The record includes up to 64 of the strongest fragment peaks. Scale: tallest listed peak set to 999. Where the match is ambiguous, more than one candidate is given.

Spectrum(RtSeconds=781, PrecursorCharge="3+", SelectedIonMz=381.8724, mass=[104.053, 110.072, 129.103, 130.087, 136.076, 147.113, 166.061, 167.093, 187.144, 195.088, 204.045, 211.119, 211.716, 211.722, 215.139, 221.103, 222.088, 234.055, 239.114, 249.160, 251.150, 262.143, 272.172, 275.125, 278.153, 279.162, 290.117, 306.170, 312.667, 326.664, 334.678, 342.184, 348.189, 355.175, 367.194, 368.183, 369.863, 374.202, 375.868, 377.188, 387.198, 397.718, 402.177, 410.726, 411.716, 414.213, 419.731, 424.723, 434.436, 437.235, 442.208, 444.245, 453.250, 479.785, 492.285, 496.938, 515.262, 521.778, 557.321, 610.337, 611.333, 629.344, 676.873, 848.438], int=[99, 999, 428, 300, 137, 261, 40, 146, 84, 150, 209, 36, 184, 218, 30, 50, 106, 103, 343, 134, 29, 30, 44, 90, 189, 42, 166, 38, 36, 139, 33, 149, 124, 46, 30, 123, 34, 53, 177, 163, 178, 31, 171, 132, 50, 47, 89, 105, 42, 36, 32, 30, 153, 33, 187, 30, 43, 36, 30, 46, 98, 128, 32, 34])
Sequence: THYLHTIMK [high]
Molecular formula: C52H82N14O13S
Cleavages seen: 8 of 8
Protein: Cysteine/serine-rich nuclear protein 2 (CSRNP2, Q9H175)
Residues: 267-275
Precursor neutral mass: 1142.595 Da
Stretches of unproven order: none
Labelled peaks: 104.053 = imm. M, 110.072 = imm. H, 129.103 = y1-H2O, 130.087 = y1-NH3, 136.076 = imm. Y, 147.113 = y1, 187.144 = TI-CO internal, 211.119 = a2, 215.139 = TI internal, 221.103 = b2-H2O, 239.114 = b2, 251.150 = LH internal, 278.153 = y2, 306.170 = y5-H2O^2, 326.664 = b5^2, 348.189 = y8^3, 368.183 = b6-H2O^2, 375.868 = prec-H2O^3, 377.188 = b6^2, 402.177 = b3, 414.213 = HYL internal, 424.723 = b7-H2O^2, 444.245 = y7-H2O^2, 453.250 = y7^2, 492.285 = y4, 515.262 = b4, 521.778 = y8^2, 611.333 = y5-H2O, 629.344 = y5, 848.438 = b7-H2O

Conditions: In terms of species, the sample is from Homo sapiens. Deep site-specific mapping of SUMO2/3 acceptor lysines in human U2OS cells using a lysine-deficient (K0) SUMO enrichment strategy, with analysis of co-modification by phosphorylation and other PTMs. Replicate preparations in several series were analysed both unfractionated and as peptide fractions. Experimental condition: strain: U2OS; material: cells; method: Q Exactive HF; fraction: F6. Digestion of the proteins employed trypsin. Acquired with HCD fragmentation.